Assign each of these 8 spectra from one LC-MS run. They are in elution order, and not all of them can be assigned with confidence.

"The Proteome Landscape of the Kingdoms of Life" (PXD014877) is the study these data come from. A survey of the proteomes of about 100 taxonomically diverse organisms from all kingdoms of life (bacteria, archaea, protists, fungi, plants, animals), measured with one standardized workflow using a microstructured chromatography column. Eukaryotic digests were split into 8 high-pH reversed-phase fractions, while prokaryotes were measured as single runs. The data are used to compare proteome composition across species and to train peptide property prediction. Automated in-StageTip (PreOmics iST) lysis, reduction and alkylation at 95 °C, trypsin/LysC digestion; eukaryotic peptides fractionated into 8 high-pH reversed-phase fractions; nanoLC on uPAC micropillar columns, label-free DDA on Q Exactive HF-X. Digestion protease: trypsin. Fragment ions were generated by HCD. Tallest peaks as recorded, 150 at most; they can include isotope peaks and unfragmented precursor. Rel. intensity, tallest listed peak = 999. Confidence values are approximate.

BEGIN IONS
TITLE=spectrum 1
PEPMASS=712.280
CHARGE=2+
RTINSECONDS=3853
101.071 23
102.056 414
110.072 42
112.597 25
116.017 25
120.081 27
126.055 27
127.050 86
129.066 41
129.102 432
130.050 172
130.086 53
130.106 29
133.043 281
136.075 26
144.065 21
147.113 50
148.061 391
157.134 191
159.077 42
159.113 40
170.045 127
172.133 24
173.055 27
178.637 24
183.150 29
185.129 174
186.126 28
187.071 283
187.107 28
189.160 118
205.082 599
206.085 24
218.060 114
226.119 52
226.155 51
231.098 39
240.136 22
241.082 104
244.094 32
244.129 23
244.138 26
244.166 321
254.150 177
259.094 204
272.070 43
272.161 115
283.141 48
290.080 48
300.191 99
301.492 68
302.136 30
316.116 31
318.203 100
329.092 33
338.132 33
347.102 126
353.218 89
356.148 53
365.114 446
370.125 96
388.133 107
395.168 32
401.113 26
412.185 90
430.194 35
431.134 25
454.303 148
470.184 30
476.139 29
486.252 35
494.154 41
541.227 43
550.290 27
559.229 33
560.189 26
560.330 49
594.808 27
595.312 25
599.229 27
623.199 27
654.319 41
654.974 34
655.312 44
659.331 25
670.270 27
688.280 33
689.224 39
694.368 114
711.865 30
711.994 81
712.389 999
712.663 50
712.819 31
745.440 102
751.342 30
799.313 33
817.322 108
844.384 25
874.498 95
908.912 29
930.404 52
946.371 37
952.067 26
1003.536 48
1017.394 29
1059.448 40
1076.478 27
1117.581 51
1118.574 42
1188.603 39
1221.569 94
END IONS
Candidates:
  ALSVDGEEEEC(+57.02)GE, secure, 99%
Ions assigned:
| m/z | ion |
|---|---|
| 148.061 | y(1) |
| 205.082 | y(2) |
| 365.114 | y(3) |
| 494.154 | y(4) |
| 623.199 | y(5) |
| 185.129 | b(2) |
| 272.161 | b(3) |
| 486.252 | b(5) |
| 930.404 | b(9) |
| 1059.448 | b(10) |
| 130.050 | y(1)-H2O |
| 187.071 | y(2)-H2O |
| 347.102 | y(3)-H2O |
| 476.139 | y(4)-H2O |
| 254.150 | b(3)-H2O |
| 353.218 | b(4)-H2O |
| 157.134 | a(2) |
| 244.166 | a(3) |
| 300.191 | internal-LSV |
| 302.136 | internal-SVD |
| 316.116 | internal-GEE |
| 370.125 | internal-EEE-H2O |
| 388.133 | internal-EEE |
| 102.056 | immonium E |
| 133.043 | immonium C(cam) |
| 206.085 | y(2) 13C |

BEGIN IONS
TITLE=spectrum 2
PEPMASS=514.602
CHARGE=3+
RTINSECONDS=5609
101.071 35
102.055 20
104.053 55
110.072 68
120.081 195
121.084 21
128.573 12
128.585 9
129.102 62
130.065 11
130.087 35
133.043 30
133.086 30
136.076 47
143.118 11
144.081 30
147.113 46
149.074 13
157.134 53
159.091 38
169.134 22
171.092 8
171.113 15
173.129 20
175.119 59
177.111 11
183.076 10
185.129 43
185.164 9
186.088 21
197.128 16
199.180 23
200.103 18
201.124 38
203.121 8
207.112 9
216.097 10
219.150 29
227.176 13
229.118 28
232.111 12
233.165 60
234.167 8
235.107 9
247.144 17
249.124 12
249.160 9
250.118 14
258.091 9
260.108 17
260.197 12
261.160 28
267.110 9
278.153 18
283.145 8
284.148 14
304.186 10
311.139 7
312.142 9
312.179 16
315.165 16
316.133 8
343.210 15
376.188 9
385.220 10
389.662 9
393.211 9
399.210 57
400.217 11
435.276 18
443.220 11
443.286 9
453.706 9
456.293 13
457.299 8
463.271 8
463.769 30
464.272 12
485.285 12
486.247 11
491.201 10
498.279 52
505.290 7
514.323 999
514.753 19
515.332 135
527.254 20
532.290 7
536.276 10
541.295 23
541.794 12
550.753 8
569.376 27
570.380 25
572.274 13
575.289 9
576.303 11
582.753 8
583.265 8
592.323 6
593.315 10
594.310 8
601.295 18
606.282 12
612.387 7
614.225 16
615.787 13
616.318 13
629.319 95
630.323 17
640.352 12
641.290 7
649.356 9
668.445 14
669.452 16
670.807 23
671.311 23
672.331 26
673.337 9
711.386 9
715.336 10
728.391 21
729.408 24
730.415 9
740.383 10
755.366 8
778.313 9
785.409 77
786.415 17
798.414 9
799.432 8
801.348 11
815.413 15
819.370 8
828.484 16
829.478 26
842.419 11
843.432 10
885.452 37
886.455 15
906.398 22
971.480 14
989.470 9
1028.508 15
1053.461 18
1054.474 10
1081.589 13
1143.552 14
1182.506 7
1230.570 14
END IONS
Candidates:
  MQSLPVSSALTNHR isolated at M+1, uncertain, 55%
  none of these, uncertain, 45%
Ions assigned:
| m/z | ion |
|---|---|
| 175.119 | y(1) |
| 312.179 | y(2) |
| 640.352 | y(5) |
| 711.386 | y(6) |
| 798.414 | y(7) |
| 885.452 | y(8) |
| 1081.589 | y(10) |
| 541.295 | y(10)++ |
| 260.108 | b(2) |
| 532.290 | y(10)-H2O++ |
| 232.111 | a(2) |
| 101.071 | immonium Q |
| 104.053 | immonium M |
| 110.072 | immonium H |
| 541.794 | y(10)++ 13C |
| 886.455 | y(8) 13C |

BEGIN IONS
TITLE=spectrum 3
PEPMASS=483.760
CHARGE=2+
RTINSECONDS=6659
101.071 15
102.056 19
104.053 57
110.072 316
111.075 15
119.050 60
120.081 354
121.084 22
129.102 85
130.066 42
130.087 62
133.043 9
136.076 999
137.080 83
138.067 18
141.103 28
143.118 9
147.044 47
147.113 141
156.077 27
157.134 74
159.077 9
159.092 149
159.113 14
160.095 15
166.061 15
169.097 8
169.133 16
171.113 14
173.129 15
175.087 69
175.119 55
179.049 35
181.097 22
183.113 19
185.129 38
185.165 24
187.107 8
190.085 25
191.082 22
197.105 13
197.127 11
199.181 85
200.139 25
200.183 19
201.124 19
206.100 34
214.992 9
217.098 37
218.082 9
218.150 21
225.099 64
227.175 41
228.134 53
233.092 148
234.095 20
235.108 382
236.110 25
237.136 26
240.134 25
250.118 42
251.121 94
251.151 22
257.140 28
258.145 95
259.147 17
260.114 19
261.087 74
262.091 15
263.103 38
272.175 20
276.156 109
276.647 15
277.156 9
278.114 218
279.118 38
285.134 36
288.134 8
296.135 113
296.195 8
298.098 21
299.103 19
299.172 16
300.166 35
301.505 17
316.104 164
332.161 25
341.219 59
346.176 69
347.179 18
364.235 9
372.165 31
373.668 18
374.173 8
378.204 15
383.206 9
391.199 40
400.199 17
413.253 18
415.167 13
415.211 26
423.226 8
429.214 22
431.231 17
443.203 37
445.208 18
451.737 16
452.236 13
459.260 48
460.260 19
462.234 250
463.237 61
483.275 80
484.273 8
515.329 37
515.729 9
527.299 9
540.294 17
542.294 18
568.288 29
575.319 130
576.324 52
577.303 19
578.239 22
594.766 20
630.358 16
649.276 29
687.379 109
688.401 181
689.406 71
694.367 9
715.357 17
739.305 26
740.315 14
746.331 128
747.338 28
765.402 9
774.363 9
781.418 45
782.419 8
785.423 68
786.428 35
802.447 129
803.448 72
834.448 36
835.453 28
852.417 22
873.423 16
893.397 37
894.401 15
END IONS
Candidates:
  YNLLWEK isolated at M+1, secure, 99%
Ions assigned:
| m/z | ion |
|---|---|
| 147.113 | y(1) |
| 276.156 | y(2) |
| 462.234 | y(3) |
| 575.319 | y(4) |
| 688.401 | y(5) |
| 802.447 | y(6) |
| 278.114 | b(2) |
| 391.199 | b(3) |
| 129.102 | y(1)-H2O |
| 130.087 | y(1)-NH3 |
| 258.145 | y(2)-H2O |
| 445.208 | y(3)-NH3 |
| 785.423 | y(6)-NH3 |
| 261.087 | b(2)-NH3 |
| 250.118 | a(2) |
| 341.219 | internal-NLL |
| 413.253 | internal-LLW |
| 429.214 | internal-LWE |
| 527.299 | internal-NLLW |
| 102.056 | immonium E |
| 136.076 | immonium Y |
| 159.092 | immonium W |
| 137.080 | immonium Y 13C |
| 160.095 | immonium W 13C |
| 259.147 | y(2)-H2O 13C |
| 262.091 | b(2)-NH3 13C |
| 277.156 | y(2) 13C |
| 279.118 | b(2) 13C |
| 463.237 | y(3) 13C |
| 576.324 | y(4) 13C |
| 689.406 | y(5) 13C |
| 786.428 | y(6)-NH3 13C |
| 803.448 | y(6) 13C |

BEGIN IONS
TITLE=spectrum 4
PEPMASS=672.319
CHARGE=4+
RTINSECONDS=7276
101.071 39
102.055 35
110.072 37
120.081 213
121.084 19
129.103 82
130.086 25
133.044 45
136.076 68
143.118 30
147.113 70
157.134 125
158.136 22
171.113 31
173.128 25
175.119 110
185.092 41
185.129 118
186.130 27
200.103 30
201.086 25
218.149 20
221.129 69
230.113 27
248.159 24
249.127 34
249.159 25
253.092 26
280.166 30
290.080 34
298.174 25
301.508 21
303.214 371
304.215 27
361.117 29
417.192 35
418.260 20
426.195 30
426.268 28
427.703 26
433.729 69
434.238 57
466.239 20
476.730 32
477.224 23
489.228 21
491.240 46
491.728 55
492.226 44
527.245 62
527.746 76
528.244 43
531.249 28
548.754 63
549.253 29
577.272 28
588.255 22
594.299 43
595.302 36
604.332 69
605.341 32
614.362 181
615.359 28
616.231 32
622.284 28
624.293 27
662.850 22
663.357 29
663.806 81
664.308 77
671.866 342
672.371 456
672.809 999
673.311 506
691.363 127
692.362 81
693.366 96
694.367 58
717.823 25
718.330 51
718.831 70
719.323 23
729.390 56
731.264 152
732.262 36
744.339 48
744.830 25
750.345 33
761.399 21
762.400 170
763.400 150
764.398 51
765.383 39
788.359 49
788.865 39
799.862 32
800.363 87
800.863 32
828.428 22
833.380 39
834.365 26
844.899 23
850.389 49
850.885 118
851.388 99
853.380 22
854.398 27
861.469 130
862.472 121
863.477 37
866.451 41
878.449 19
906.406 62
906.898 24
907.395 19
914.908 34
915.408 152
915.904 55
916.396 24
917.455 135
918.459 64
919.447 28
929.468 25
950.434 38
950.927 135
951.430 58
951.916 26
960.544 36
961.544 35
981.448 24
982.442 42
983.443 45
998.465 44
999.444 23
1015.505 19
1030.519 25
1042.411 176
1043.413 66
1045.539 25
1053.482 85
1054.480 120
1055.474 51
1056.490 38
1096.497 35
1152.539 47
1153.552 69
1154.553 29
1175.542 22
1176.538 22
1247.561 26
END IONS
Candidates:
  K(+57.02)TSDFNTFLAQEGC(+57.02)TTGTHVWTK, outside chance, 30%
  (+57.02)-KTSDFNTFLAQEGC(+57.02)TTGTHVWTK, outside chance, 5%
  none of these, favoured, 65%
The fragments leave the site open.
Ions assigned (first sequence):
| m/z | ion |
|---|---|
| 147.113 | y(1) |
| 248.159 | y(2) |
| 434.238 | y(3) |
| 828.428 | y(7) |
| 929.468 | y(8) |
| 1030.519 | y(9) |
| 1247.561 | y(11) |
| 624.293 | y(11)++ |
| 788.359 | y(14)++ |
| 844.899 | y(15)++ |
| 489.228 | b(4) |
| 750.345 | b(6) |
| 426.195 | b(7)++ |
| 998.465 | b(8) |
| 129.103 | y(1)-H2O |
| 130.086 | y(1)-NH3 |
| 744.339 | y(13)-NH3++ |
| 833.380 | b(7)-H2O |
| 834.365 | b(7)-NH3 |
| 417.192 | b(7)-H2O++ |
| 981.448 | b(8)-NH3 |
| 101.071 | immonium Q |
| 102.055 | immonium E |
| 110.072 | immonium H |
| 120.081 | immonium F |
| 133.044 | immonium C(cam) |
| 121.084 | immonium F 13C |
| 788.865 | y(14)++ 13C |

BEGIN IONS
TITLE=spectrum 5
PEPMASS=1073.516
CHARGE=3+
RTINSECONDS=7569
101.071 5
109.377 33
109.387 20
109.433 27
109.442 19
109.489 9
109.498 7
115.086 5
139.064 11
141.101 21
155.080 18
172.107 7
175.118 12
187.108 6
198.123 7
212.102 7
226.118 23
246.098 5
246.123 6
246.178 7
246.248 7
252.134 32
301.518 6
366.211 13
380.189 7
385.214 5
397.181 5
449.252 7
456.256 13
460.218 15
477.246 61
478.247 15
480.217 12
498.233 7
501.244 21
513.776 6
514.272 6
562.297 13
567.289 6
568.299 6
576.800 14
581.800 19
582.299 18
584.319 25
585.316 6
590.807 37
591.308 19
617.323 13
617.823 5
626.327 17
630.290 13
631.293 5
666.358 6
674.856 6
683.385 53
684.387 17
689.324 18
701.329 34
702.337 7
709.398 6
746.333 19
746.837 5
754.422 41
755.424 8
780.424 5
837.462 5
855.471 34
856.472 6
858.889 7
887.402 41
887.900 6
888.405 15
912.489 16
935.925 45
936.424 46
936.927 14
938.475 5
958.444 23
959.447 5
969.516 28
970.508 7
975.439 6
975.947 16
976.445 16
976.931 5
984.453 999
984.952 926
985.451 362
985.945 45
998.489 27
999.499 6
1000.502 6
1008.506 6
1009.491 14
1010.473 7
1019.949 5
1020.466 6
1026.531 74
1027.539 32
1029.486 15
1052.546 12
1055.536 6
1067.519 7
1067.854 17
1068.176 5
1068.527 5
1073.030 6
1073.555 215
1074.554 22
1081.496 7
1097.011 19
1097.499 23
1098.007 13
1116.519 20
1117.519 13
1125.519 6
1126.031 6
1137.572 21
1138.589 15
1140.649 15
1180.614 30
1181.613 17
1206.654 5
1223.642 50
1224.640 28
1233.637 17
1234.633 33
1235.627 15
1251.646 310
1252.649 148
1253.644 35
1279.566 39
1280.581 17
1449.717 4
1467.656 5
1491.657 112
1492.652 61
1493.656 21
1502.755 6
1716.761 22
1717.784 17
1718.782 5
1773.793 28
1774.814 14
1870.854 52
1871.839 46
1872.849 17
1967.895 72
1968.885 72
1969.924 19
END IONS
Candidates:
  K(+57.02)QAAQVATGGGPGAPPGPQPDYSAAWAEYYR, uncertain, 50%
  (+57.02)-KQAAQVATGGGPGAPPGPQPDYSAAWAEYYR, outside chance, 20%
  none of these, outside chance, 30%
The fragments leave the site open.
Ions assigned (first sequence):
| m/z | ion |
|---|---|
| 175.118 | y(1) |
| 501.244 | y(3) |
| 630.290 | y(4) |
| 701.329 | y(5) |
| 887.402 | y(6) |
| 958.444 | y(7) |
| 1029.486 | y(8) |
| 1116.519 | y(9) |
| 1279.566 | y(10) |
| 1491.657 | y(12) |
| 746.333 | y(12)++ |
| 1716.761 | y(14) |
| 858.889 | y(14)++ |
| 1773.793 | y(15) |
| 1870.854 | y(16) |
| 935.925 | y(16)++ |
| 1967.895 | y(17) |
| 984.453 | y(17)++ |
| 1097.011 | y(20)++ |
| 1125.519 | y(21)++ |
| 385.214 | b(3) |
| 456.256 | b(4) |
| 584.319 | b(5) |
| 683.385 | b(6) |
| 754.422 | b(7) |
| 855.471 | b(8) |
| 912.489 | b(9) |
| 969.516 | b(10) |
| 1026.531 | b(11) |
| 513.776 | b(11)++ |
| 562.297 | b(12)++ |
| 1180.614 | b(13) |
| 590.807 | b(13)++ |
| 1251.646 | b(14) |
| 626.327 | b(14)++ |
| 674.856 | b(15)++ |
| 1502.755 | b(17) |
| 975.439 | y(17)-H2O++ |
| 975.947 | y(17)-NH3++ |
| 567.289 | b(5)-NH3 |
| 666.358 | b(6)-NH3 |
| 837.462 | b(8)-H2O |
| 581.800 | b(13)-H2O++ |
| 1233.637 | b(14)-H2O |
| 1234.633 | b(14)-NH3 |
| 617.323 | b(14)-H2O++ |
| 1067.519 | p-H2O+++ |
| 1067.854 | p-NH3+++ |
| 155.080 | internal-GP |
| 198.123 | internal-PQ-CO |
| 212.102 | internal-GGP |
| 226.118 | internal-PQ |
| 252.134 | internal-PPG |
| 477.246 | internal-PPGPQ |
| 101.071 | immonium Q |
| 478.247 | internal-PPGPQ 13C |
| 582.299 | b(13)-H2O++ 13C |
| 591.308 | b(13)++ 13C |
| 617.823 | b(14)-H2O++ 13C |
| 631.293 | y(4) 13C |
| 684.387 | b(6) 13C |
| 702.337 | y(5) 13C |
| 746.837 | y(12)++ 13C |
| 755.424 | b(7) 13C |
| 856.472 | b(8) 13C |
| 888.405 | y(6) 13C |
| 936.424 | y(16)++ 13C |
| 936.927 | y(16)++ 13C2 |
| 959.447 | y(7) 13C |
| 976.445 | y(17)-NH3++ 13C |
| 984.952 | y(17)++ 13C |
| 985.451 | y(17)++ 13C2 |
| 985.945 | y(17)++ 13C3 |
| 1027.539 | b(11) 13C |
| 1117.519 | y(9) 13C |
| 1181.613 | b(13) 13C |
| 1235.627 | b(14)-NH3 13C |
| 1252.649 | b(14) 13C |
| 1253.644 | b(14) 13C2 |
| 1492.652 | y(12) 13C |
| 1493.656 | y(12) 13C2 |
| 1968.885 | y(17) 13C |

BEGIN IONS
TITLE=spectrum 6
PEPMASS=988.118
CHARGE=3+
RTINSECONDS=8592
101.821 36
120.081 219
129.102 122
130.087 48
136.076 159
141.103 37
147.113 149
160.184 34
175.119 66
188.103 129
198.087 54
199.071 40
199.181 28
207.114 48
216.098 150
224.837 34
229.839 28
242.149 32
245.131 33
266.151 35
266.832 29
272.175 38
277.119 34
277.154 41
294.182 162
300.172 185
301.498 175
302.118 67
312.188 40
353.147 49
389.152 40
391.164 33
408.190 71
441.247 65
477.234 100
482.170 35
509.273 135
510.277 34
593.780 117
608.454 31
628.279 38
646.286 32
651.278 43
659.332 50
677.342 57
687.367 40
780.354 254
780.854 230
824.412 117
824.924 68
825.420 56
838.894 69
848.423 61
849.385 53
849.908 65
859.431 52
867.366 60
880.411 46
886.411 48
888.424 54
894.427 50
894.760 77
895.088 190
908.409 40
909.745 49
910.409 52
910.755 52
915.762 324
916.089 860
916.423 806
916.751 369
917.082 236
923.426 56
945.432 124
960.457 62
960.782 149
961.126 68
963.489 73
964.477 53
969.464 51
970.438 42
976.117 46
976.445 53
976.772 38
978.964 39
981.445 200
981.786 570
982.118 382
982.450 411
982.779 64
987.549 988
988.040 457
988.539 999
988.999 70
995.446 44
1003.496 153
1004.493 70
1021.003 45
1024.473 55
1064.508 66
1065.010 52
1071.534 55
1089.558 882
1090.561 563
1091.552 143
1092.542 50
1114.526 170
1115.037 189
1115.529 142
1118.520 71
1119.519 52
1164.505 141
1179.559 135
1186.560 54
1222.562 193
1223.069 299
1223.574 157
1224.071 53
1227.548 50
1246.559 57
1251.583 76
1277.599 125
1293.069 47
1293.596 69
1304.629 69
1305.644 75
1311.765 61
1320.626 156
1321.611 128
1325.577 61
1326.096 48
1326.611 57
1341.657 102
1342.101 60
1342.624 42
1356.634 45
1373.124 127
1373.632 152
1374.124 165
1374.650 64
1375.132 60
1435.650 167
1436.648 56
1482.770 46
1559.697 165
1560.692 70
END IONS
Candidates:
  QSPGM(+15.99)SETSNRPIPTDQDSGSLSMFFK isolated at M+2, secure, 98%
Ions assigned:
| m/z | ion |
|---|---|
| 147.113 | y(1) |
| 294.182 | y(2) |
| 441.247 | y(3) |
| 659.332 | y(5) |
| 859.431 | y(7) |
| 1003.496 | y(9) |
| 1118.520 | y(10) |
| 1246.559 | y(11) |
| 1559.697 | y(14) |
| 780.354 | y(14)++ |
| 963.489 | y(17)++ |
| 1114.526 | y(20)++ |
| 1222.562 | y(22)++ |
| 1373.124 | y(25)++ |
| 216.098 | b(2) |
| 129.102 | y(1)-H2O |
| 130.087 | y(1)-NH3 |
| 277.154 | y(2)-NH3 |
| 198.087 | b(2)-H2O |
| 199.071 | b(2)-NH3 |
| 353.147 | b(4)-NH3 |
| 849.385 | b(16)-NH3++ |
| 970.438 | b(18)-H2O++ |
| 1325.577 | b(25)-NH3++ |
| 188.103 | a(2) |
| 981.445 | p-H2O+++ |
| 981.786 | p-NH3+++ |
| 302.118 | internal-PGM(+15.99) |
| 120.081 | immonium F |
| 780.854 | y(14)++ 13C |
| 982.118 | p-NH3+++ 13C |
| 982.450 | p-NH3+++ 13C2 |
| 982.779 | p-NH3+++ 13C3 |
| 1004.493 | y(9) 13C |
| 1115.037 | y(20)++ 13C |
| 1119.519 | y(10) 13C |
| 1223.069 | y(22)++ 13C |
| 1223.574 | y(22)++ 13C2 |
| 1224.071 | y(22)++ 13C3 |
| 1373.632 | y(25)++ 13C |
| 1374.124 | y(25)++ 13C2 |
| 1560.692 | y(14) 13C |

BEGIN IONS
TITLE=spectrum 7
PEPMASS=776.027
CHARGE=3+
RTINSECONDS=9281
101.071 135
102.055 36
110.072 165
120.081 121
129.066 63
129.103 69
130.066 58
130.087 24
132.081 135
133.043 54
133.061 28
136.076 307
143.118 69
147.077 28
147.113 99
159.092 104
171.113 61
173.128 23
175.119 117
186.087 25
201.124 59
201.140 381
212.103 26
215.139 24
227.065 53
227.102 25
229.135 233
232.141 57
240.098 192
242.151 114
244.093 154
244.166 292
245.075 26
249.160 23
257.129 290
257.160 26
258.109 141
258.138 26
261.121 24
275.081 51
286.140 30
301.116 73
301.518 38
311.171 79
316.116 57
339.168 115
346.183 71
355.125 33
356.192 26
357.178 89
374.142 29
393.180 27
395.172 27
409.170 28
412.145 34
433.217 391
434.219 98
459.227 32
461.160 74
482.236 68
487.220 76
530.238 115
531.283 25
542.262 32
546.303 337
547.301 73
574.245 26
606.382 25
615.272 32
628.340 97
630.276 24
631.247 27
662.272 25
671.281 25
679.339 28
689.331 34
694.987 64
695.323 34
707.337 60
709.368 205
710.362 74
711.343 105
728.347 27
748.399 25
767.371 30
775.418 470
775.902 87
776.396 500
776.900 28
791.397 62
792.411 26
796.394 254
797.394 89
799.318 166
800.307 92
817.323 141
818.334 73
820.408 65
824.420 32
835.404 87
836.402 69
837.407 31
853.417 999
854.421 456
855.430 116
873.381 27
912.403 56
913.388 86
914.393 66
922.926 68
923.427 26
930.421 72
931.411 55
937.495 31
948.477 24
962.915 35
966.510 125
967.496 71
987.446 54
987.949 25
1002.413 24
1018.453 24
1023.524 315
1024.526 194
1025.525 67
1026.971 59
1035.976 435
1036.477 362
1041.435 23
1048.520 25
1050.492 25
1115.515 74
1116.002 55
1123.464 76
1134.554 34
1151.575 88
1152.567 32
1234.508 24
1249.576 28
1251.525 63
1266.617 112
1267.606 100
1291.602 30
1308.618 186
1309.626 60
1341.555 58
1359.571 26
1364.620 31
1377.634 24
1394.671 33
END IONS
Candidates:
  EQVC(+57.02)NWLQDQGLGSYISNGR isolated at M+2, favoured, 75%
  EQVC(+57.02)NWLQ(+0.98)DQGLGSYISNGR isolated at M+1, outside chance, 15%
The extra dalton could be deamidation or an isotope peak.
Ions assigned (first sequence):
| m/z | ion |
|---|---|
| 175.119 | y(1) |
| 232.141 | y(2) |
| 346.183 | y(3) |
| 433.217 | y(4) |
| 546.303 | y(5) |
| 709.368 | y(6) |
| 796.394 | y(7) |
| 853.417 | y(8) |
| 966.510 | y(9) |
| 1023.524 | y(10) |
| 1151.575 | y(11) |
| 1266.617 | y(12) |
| 1394.671 | y(13) |
| 258.109 | b(2) |
| 357.178 | b(3) |
| 631.247 | b(5) |
| 817.323 | b(6) |
| 930.421 | b(7) |
| 835.404 | y(8)-H2O |
| 948.477 | y(9)-H2O |
| 1134.554 | y(11)-NH3 |
| 1249.576 | y(12)-NH3 |
| 1377.634 | y(13)-NH3 |
| 689.331 | y(13)-NH3++ |
| 240.098 | b(2)-H2O |
| 339.168 | b(3)-H2O |
| 799.318 | b(6)-H2O |
| 800.307 | b(6)-NH3 |
| 912.403 | b(7)-H2O |
| 913.388 | b(7)-NH3 |
| 1041.435 | b(8)-NH3 |
| 1341.555 | b(11)-NH3 |
| 102.055 | a(1) |
| 143.118 | internal-GL-CO |
| 171.113 | internal-GL |
| 173.128 | internal-IS-CO |
| 186.087 | internal-QG |
| 201.124 | internal-IS |
| 242.151 | internal-LQ |
| 244.093 | internal-QD |
| 275.081 | internal-C(+57.02)N |
| 301.116 | internal-DQG |
| 356.192 | internal-QGLG |
| 461.160 | internal-C(+57.02)NW |
| 574.245 | internal-C(+57.02)NWL |
| 101.071 | immonium Q |
| 133.043 | immonium C(cam) |
| 136.076 | immonium Y |
| 159.092 | immonium W |
| 434.219 | y(4) 13C |
| 547.301 | y(5) 13C |
| 797.394 | y(7) 13C |
| 818.334 | b(6) 13C |
| 836.402 | y(8)-H2O 13C |
| 837.407 | y(8)-H2O 13C2 |
| 854.421 | y(8) 13C |
| 855.430 | y(8) 13C2 |
| 914.393 | b(7)-NH3 13C |
| 1024.526 | y(10) 13C |
| 1025.525 | y(10) 13C2 |

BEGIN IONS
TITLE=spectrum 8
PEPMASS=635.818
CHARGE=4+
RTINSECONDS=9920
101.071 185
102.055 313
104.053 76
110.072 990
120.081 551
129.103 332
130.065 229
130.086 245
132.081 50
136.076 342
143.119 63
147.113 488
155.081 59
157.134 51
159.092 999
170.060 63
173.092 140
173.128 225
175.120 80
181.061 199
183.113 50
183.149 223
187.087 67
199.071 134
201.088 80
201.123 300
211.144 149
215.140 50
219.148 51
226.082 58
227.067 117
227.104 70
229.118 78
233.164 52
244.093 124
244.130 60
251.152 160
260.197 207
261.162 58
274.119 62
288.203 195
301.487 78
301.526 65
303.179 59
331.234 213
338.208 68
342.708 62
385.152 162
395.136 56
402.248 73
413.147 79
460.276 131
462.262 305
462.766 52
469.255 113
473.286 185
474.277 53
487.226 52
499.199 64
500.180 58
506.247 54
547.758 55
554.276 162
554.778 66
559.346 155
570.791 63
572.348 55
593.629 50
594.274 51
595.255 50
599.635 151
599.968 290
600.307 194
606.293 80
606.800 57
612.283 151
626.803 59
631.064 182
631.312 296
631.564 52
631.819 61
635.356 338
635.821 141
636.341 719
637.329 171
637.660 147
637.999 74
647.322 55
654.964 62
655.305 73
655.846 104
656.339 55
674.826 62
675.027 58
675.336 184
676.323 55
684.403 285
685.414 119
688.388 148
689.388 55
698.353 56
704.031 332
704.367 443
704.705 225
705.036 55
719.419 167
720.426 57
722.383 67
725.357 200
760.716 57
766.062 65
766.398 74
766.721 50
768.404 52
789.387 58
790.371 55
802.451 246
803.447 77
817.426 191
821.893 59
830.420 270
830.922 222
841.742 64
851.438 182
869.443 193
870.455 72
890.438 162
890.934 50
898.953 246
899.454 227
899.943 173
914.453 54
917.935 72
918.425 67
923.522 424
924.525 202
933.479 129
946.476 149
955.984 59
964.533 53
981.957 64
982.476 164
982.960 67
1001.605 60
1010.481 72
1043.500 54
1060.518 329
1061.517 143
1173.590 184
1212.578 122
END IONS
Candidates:
  QDWSILHSYVHLNEEEVEALK isolated at M+1, secure, 99%
Ions assigned:
| m/z | ion |
|---|---|
| 147.113 | y(1) |
| 260.197 | y(2) |
| 331.234 | y(3) |
| 460.276 | y(4) |
| 559.346 | y(5) |
| 688.388 | y(6) |
| 817.426 | y(7) |
| 946.476 | y(8) |
| 1060.518 | y(9) |
| 1173.590 | y(10) |
| 830.420 | y(14)++ |
| 898.953 | y(15)++ |
| 599.635 | y(15)+++ |
| 675.027 | y(17)+++ |
| 704.031 | y(18)+++ |
| 766.062 | y(19)+++ |
| 244.093 | b(2) |
| 129.103 | y(1)-H2O |
| 130.086 | y(1)-NH3 |
| 1043.500 | y(9)-NH3 |
| 647.322 | y(11)-NH3++ |
| 821.893 | y(14)-NH3++ |
| 890.438 | y(15)-NH3++ |
| 226.082 | b(2)-H2O |
| 227.067 | b(2)-NH3 |
| 413.147 | b(3)-NH3 |
| 499.199 | b(4)-H2O |
| 500.180 | b(4)-NH3 |
| 612.283 | b(5)-H2O |
| 725.357 | b(6)-H2O |
| 1212.578 | b(10)-NH3 |
| 606.293 | b(10)-H2O++ |
| 674.826 | b(11)-H2O++ |
| 917.935 | b(15)-NH3++ |
| 981.957 | b(16)-H2O++ |
| 101.071 | a(1) |
| 631.064 | p-H2O++++ |
| 631.312 | p-NH3++++ |
| 173.092 | internal-EA-CO |
| 173.128 | internal-SI-CO |
| 183.113 | internal-SI-H2O |
| 201.088 | internal-EA |
| 201.123 | internal-SI |
| 229.118 | internal-EV |
| 251.152 | internal-LH |
| 274.119 | internal-WS |
| 102.055 | immonium E |
| 110.072 | immonium H |
| 136.076 | immonium Y |
| 159.092 | immonium W |
| 599.968 | y(15)+++ 13C |
| 600.307 | y(15)+++ 13C2 |
| 606.800 | b(10)-H2O++ 13C |
| 631.564 | p-NH3++++ 13C |
| 631.819 | p-NH3++++ 13C2 |
| 689.388 | y(6) 13C |
| 704.367 | y(18)+++ 13C |
| 704.705 | y(18)+++ 13C2 |
| 705.036 | y(18)+++ 13C3 |
| 766.398 | y(19)+++ 13C |
| 830.922 | y(14)++ 13C |
| 890.934 | y(15)-NH3++ 13C |
| 899.454 | y(15)++ 13C |
| 1061.517 | y(9) 13C |